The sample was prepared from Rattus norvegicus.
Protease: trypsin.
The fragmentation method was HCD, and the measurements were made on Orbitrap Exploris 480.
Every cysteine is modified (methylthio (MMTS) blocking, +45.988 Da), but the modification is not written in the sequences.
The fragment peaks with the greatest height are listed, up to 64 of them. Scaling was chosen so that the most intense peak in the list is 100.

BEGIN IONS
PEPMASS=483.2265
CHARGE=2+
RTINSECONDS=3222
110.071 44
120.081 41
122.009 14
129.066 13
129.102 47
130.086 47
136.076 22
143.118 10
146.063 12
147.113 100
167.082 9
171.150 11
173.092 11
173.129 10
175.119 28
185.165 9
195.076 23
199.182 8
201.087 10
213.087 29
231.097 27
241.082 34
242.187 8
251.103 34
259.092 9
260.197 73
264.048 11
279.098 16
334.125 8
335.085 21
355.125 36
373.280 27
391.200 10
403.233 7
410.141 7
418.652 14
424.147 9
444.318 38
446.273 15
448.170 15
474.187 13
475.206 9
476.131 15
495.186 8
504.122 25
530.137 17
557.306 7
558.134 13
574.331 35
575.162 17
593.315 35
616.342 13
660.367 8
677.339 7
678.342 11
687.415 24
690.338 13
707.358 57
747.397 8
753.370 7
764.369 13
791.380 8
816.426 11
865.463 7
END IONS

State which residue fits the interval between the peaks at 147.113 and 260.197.
The separation is 113.084, consistent with leucine or isoleucine (L/I) at residue mass 113.084.

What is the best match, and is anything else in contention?
EENCAILK
Confidence in the match: confident, 99%

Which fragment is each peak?
129.102 is y1-H2O | 130.086 is y1-NH3 | 147.113 is y1 | 231.097 is a2 | 241.082 is b2-H2O | 242.187 is y2-H2O | 259.092 is b2 | 260.197 is y2 | 264.048 is NC internal | 334.125 is CAI internal | 335.085 is NCA internal | 355.125 is b3-H2O | 373.280 is y3 | 444.318 is y4 | 448.170 is NCAI internal | 504.122 is b4-H2O | 575.162 is b5-H2O | 593.315 is y5 | 707.358 is y6

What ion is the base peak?
Peak at m/z 147.113, assigned y1: the last residue (K), charge 1+.

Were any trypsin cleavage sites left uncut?
Count: 0.

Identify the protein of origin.
Thimet oligopeptidase (Thop1, P24155), residues 250 to 257.

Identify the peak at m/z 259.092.
Peak m/z 259.092 -> b2: the first 2 residues (EE), charge 1+.